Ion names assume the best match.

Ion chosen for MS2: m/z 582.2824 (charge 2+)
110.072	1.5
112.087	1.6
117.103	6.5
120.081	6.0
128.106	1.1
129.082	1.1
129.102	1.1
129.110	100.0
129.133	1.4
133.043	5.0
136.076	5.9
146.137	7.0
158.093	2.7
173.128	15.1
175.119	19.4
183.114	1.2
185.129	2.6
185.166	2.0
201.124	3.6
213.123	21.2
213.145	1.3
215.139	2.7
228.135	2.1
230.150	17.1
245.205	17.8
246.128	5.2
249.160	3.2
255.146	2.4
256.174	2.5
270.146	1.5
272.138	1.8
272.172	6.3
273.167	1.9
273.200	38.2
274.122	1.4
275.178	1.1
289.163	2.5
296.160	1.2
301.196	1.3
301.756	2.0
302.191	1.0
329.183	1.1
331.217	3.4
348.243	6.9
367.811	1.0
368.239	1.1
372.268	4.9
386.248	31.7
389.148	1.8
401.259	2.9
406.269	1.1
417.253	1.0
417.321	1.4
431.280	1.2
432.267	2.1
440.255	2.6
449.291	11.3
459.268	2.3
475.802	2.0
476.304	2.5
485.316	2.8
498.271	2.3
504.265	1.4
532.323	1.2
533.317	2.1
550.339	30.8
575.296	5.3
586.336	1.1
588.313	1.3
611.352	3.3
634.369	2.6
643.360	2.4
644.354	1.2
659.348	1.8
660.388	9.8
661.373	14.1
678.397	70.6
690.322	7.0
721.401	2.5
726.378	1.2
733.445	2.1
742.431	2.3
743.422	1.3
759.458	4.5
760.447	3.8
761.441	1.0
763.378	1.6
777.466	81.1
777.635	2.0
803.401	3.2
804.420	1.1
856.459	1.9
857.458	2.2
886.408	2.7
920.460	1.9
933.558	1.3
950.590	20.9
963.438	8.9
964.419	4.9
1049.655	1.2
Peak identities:
ion	m/z
imm(R-NH3)	112.087
imm(C(cam))	133.043
y1-NH3	158.093
a2	173.128
y1	175.119
b2-H2O	183.114
b2	201.124
y2-NH3	255.146
y2	272.172
y4	504.265
y5	575.296
y6	690.322
y7	803.401
y8	963.438
Plausible peptides:
1. TVC(+57.02)LDATMPR | 0.90
Mods: carbamidomethylation on C3; Share of listed intensity explained: 12%; Bonds covered: 7 of 9; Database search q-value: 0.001; From protein: Carnitine O-acetyltransferase (CRAT, P43155); Location: 285-294; Stretches of unproven order: T1-V2, T7-M8

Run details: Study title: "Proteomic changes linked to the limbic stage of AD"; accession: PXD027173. The biological material was derived from Homo sapiens. The protease used was trypsin. Instrument and fragmentation method: Q Exactive HF, HCD.